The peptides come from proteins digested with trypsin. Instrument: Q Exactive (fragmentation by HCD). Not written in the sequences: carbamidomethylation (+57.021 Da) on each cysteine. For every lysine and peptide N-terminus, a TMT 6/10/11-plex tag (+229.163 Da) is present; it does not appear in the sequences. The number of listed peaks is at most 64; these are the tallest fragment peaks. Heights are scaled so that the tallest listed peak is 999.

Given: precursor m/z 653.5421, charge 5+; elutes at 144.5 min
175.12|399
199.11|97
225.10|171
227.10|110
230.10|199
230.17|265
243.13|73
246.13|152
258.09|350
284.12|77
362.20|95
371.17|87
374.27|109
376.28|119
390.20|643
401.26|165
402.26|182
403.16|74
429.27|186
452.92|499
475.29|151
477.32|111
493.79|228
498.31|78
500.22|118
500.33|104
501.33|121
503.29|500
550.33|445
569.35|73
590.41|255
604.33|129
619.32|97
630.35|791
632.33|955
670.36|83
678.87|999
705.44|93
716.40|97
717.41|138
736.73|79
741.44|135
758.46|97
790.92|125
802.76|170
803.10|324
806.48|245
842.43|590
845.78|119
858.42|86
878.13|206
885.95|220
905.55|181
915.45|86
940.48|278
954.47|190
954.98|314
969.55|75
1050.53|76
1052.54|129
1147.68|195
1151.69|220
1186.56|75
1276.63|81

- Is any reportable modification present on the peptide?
  Modifications to report: none.

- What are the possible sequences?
  CLEPEGAAELRLDSHPCLEVTAAALRR
Probability correct: 99%

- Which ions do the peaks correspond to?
  y1 175.12, internal-EP-CO 199.11, internal-SH 225.10, internal-EP 227.10, internal-PC-CO 230.10, whole tag 230.17, internal-LE 243.13, internal-PC 258.09, internal-PEG 284.12, a1 362.20, internal-PCL 371.17, b1 390.20, internal-CLE 403.16, y8^2+ 429.27, y12^3+ 452.92, a2 475.29, y9^2+ 493.79, y4-NH3 498.31, internal-PCLE 500.22, b2 503.29, y10^2+ 550.33, y5-NH3 569.35, a3 604.33, y11^2+ 630.35, b3 632.33, y12-NH3^2+ 670.36, y12^2+ 678.87, y7-NH3 741.44, y7 758.46, y14^2+ 790.92, y22^3+ 802.76, y22^3+ iso1 803.10, b13^2+ 842.43, y23^3+ 845.78, b5 858.42, y24^3+ 878.13, b14^2+ 885.95, b6 915.45, b15^2+ 954.47, b15^2+ iso1 954.98, y9-NH3 969.55, b9 1186.56

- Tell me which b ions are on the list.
  b1, b2, b3, b5, b6, b9, b13, b14 and b15.

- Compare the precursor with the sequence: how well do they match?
  Calculated m/z: 653.5423; error: -0.4 ppm.

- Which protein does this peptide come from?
  Aminopeptidase B (RNPEP, Q9H4A4), residues 69 to 95.

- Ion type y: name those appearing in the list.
  y1, y7, y8, y9, y10, y11, y12, y14, y22, y23 and y24.